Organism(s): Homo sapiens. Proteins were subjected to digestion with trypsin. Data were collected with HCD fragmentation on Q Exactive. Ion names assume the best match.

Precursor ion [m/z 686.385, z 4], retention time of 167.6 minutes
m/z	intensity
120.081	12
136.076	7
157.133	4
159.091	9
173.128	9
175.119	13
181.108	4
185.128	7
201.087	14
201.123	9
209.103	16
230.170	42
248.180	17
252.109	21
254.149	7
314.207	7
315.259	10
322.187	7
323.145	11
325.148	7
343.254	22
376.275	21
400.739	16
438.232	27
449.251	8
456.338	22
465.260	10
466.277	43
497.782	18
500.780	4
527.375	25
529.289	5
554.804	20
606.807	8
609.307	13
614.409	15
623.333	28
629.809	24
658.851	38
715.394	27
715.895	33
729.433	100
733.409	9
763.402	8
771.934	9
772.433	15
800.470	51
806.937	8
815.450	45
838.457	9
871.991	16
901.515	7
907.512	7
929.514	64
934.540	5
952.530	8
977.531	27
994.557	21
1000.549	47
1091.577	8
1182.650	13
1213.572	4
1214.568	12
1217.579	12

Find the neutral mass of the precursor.
The neutral mass is 2741.511 Da, from (m/z − 1.00728) × 4.

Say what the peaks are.
729.43: b5
929.51: b7
800.47: b6
1000.55: b8
815.45: y15++
466.28: y4
230.17: cleaved tag
658.85: y12++
715.90: y13++ isotope
623.33: y11++
715.39: y13++
977.53: y9-NH3
527.38: b3
456.34: b2
343.25: b1
994.56: y9
252.11: int. HN
554.80: y10++
497.78: y9++
871.99: y16++
209.10: int. AH
614.41: b4
772.43: y14++ isotope
201.09: int. AE
1182.65: b10-H2O
175.12: y1
120.08: F immonium
323.15: int. AHN
315.26: a1
173.13: int. LS-CO
201.12: int. LS
771.93: y14++
733.41: y7-NH3
449.25: y8++
1091.58: y10-NH3
806.94: y15-NH3++
907.51: y17++
185.13: int. LA
314.21: int. LSL
901.52: a7
322.19: int. LAH
529.29: int. PFAGR
157.13: int. LA-CO
181.11: int. AH-CO

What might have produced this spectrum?
[TMT6plex]-LLASDAEALSLLAHNPFAGRPPPR
ID confidence: 99%

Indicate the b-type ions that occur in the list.
b1, b2, b3, b4, b5, b6, b7 and b8.

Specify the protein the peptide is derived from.
Lipase maturation factor 1 (LMF1, Q96S06), residues 487 to 510.

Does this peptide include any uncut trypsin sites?
Count: 0.

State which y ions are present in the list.
y1, y4, y8, y9, y10, y11, y12, y13, y14, y15, y16 and y17.